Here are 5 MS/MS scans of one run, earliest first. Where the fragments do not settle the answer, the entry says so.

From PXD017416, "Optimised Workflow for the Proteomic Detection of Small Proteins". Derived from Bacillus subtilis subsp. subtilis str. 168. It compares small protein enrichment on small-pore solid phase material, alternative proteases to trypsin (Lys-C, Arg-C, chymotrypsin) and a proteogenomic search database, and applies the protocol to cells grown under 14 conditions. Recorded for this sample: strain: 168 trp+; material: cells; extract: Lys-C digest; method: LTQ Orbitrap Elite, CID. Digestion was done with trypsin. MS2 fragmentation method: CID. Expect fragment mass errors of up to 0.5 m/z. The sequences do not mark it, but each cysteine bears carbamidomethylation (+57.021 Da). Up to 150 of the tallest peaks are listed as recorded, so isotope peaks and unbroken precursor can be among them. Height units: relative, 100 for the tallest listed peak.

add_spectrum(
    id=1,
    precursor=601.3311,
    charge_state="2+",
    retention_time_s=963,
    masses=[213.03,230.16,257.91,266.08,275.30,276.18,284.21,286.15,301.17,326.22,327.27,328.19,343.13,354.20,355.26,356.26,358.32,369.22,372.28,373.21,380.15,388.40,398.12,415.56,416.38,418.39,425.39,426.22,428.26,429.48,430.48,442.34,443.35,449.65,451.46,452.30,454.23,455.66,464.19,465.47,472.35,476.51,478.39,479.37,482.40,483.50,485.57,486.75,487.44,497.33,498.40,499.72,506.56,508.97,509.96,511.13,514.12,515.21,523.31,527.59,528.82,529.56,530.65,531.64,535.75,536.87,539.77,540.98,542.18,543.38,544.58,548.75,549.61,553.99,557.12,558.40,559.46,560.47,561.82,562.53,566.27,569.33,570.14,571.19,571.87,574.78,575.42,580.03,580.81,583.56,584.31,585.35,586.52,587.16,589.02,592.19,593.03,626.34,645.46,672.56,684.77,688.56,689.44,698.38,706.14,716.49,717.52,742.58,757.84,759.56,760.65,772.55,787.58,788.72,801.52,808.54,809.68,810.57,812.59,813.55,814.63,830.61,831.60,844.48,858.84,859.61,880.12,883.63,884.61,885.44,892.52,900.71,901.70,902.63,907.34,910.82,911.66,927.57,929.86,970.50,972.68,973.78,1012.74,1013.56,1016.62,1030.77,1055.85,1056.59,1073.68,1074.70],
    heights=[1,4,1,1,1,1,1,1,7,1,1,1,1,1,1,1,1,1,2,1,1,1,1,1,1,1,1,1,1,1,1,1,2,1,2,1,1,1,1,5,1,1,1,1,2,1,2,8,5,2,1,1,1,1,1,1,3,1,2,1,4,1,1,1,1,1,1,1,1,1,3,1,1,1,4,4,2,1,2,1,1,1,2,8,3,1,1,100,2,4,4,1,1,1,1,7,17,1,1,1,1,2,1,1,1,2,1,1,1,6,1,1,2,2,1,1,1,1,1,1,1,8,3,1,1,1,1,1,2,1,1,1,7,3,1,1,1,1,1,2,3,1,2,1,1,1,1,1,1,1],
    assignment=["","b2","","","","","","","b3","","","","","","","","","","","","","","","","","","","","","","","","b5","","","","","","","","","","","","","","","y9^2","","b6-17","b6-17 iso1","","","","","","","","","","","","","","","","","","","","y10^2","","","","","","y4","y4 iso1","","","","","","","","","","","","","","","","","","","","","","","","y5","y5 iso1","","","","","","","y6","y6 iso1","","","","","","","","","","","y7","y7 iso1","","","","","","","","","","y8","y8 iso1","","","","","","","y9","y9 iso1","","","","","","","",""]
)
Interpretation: NDAAAAEK(+43.01)IKK
Confidence in the match: likely, 70%
Other possibilities: NDAAAAEKIK(+43.01)K (long shot, 15%)
Protein match: Major biofilm matrix component (tasA, P54507)

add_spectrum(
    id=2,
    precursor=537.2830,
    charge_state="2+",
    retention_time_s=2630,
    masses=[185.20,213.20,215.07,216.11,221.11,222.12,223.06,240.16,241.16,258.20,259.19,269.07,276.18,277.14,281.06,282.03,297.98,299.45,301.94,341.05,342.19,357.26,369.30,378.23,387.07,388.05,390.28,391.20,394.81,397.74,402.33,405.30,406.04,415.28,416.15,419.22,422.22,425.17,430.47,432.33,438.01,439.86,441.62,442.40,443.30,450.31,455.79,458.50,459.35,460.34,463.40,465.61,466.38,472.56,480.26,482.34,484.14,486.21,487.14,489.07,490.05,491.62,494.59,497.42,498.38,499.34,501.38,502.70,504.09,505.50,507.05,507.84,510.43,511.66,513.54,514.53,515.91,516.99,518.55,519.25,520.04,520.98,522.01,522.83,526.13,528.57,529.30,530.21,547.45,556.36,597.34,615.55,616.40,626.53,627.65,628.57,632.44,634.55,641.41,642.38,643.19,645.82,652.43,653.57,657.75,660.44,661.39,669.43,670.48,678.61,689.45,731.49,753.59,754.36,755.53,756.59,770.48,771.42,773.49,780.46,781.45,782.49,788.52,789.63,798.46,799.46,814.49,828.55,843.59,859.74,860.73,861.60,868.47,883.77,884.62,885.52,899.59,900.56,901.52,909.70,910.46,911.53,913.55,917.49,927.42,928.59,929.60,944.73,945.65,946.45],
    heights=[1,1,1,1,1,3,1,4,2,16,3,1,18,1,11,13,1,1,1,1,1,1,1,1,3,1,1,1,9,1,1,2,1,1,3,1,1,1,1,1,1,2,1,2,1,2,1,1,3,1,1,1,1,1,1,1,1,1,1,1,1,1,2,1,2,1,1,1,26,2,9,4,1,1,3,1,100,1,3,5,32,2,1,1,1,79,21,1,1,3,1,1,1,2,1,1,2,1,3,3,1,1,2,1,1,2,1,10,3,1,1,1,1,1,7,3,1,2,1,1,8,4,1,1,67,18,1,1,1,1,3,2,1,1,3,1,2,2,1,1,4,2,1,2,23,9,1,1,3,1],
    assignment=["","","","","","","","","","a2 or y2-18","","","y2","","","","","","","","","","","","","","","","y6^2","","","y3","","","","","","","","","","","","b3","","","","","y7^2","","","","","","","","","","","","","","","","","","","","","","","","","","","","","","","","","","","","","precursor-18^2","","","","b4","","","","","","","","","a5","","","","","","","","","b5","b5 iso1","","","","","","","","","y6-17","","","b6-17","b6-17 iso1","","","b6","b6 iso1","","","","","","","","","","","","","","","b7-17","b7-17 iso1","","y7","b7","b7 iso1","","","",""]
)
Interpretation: (+43.01)-LERNLEEK
Confidence in the match: very likely, 85%
Other possibilities: none
Molecular formula: C44H76N14O17
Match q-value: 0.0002
Residues whose order the peaks leave open: none

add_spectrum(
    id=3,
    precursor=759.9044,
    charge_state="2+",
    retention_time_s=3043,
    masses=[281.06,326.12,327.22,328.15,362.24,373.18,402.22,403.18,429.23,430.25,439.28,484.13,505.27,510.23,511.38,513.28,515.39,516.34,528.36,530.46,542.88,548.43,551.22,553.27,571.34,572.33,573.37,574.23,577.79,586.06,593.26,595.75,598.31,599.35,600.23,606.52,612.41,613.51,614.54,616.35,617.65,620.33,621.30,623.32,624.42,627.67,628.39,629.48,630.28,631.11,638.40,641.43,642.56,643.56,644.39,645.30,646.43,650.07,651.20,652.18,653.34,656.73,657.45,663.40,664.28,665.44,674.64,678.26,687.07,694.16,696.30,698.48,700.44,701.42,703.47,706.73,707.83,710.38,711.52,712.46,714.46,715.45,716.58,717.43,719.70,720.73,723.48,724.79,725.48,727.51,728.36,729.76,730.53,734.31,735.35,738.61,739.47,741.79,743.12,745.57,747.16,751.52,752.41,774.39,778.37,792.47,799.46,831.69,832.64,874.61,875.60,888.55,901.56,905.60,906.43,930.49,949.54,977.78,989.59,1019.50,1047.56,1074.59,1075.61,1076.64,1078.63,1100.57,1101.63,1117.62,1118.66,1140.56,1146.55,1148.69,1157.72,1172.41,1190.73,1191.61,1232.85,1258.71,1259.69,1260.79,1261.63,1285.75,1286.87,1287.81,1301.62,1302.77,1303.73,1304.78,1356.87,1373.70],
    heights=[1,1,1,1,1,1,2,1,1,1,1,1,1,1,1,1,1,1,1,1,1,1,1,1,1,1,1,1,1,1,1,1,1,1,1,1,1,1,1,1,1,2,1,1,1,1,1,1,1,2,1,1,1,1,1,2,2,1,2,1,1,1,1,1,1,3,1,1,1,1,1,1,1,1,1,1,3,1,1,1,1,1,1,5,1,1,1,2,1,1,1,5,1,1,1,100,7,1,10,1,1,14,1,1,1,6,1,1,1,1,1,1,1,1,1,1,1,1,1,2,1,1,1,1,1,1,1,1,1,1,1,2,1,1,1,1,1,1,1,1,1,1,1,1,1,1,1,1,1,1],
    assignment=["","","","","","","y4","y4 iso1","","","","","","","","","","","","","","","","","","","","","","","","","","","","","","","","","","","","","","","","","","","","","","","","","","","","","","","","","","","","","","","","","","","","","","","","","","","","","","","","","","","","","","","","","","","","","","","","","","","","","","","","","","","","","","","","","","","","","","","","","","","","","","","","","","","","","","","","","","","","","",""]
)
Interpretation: (+43.01)-SKADQDKMGIALAK
Confidence in the match: long shot, 15%
Other possibilities: SK(+43.01)ADQDKMGIALAK (long shot, 10%); SKADQDK(+43.01)MGIALAK (long shot, 10%); SKADQDKMGIALAK(+43.01) (long shot, 5%)

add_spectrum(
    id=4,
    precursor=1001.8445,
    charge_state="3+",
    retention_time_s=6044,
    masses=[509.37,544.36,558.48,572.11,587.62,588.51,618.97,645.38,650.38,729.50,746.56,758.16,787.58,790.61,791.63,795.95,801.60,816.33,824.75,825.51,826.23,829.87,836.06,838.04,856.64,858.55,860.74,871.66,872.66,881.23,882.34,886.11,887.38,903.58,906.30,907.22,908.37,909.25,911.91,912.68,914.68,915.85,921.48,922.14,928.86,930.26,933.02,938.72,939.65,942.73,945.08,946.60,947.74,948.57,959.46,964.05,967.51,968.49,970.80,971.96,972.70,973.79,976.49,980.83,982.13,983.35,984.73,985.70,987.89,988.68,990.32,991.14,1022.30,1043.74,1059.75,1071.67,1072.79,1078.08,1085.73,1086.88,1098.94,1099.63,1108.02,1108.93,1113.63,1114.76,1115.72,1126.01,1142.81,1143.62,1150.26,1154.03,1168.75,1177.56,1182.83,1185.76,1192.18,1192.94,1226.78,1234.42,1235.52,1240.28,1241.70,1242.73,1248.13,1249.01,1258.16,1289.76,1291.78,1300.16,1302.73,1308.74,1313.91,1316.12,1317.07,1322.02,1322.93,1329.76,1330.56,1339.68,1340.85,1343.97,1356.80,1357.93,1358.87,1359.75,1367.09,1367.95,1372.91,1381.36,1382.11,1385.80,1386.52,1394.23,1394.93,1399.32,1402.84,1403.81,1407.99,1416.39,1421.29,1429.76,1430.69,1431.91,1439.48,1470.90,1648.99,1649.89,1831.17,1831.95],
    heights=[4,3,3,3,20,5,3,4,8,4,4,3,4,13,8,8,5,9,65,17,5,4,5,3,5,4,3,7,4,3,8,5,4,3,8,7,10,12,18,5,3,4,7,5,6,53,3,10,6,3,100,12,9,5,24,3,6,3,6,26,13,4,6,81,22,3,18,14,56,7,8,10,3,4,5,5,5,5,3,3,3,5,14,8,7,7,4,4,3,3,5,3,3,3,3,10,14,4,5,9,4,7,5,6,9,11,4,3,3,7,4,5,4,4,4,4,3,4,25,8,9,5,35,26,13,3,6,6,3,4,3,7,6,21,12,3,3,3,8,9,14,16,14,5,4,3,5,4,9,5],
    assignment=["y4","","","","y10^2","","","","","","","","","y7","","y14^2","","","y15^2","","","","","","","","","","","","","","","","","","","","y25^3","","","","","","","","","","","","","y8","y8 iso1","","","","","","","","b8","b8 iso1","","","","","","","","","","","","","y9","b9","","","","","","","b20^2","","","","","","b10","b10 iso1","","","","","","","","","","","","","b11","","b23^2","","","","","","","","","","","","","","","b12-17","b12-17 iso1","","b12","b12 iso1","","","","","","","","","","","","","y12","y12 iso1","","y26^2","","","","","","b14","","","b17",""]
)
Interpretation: (+43.01)-EVPGVRQYVAVDGGMNDNIRPALYQAK
Confidence in the match: likely, 70%
Other possibilities: none

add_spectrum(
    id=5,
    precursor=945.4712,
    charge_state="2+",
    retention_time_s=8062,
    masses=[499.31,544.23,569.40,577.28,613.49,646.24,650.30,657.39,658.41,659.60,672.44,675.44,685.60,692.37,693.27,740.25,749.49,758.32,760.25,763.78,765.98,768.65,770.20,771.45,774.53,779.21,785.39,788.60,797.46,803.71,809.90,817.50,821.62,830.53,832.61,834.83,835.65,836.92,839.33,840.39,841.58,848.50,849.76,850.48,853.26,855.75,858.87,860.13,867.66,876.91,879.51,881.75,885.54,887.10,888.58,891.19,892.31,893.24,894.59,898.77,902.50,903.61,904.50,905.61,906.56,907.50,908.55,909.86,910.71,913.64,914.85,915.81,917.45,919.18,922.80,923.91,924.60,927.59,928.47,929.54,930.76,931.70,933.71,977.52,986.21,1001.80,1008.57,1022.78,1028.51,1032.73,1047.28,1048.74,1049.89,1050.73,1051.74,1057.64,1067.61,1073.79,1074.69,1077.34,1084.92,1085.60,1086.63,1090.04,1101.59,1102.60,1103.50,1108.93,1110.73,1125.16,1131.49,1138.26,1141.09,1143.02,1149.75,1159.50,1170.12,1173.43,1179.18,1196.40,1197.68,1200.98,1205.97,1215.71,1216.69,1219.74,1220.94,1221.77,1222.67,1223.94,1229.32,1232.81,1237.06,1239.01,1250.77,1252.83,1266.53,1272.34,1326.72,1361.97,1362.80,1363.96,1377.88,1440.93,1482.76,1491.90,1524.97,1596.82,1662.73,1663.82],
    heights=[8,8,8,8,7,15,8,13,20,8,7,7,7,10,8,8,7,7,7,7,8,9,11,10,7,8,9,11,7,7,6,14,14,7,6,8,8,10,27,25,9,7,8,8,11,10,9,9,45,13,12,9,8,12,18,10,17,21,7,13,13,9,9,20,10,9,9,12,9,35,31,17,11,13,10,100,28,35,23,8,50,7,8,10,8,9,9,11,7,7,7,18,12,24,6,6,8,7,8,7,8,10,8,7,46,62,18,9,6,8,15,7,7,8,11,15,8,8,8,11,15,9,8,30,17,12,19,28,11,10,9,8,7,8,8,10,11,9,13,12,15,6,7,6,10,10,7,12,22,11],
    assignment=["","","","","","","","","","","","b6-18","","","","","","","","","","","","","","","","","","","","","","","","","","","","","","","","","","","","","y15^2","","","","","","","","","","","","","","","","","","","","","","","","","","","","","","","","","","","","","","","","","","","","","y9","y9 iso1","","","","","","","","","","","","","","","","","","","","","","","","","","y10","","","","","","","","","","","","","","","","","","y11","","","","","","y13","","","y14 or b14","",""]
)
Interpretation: (+43.01)-LHNGVEM(+15.99)PWFGLGVFK
Confidence in the match: long shot, 35%
Other possibilities: none